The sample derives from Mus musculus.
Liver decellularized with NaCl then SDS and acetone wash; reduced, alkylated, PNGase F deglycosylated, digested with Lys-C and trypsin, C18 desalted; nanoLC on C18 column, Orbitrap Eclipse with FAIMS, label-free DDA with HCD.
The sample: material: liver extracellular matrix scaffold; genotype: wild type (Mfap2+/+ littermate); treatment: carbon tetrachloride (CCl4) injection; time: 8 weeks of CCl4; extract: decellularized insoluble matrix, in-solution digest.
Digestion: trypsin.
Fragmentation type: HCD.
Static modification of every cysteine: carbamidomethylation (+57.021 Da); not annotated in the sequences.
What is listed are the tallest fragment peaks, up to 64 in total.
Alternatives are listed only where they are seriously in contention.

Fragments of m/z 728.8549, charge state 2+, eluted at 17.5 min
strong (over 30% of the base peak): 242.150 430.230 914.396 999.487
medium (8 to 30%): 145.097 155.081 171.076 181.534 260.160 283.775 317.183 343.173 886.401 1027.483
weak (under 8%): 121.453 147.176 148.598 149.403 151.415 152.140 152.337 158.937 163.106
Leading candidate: GERGEAGSP[Oxidation]GIP[Oxidation]GP[Oxidation]K (35%); or something unlisted (65%)
Peaks accounted for: 242.150 = y2-H2O; 260.160 = y2; 317.183 = y3; 343.173 = b3; 430.230 = y4; 886.401 = a10; 914.396 = b10; 999.487 = a11; 1027.483 = b11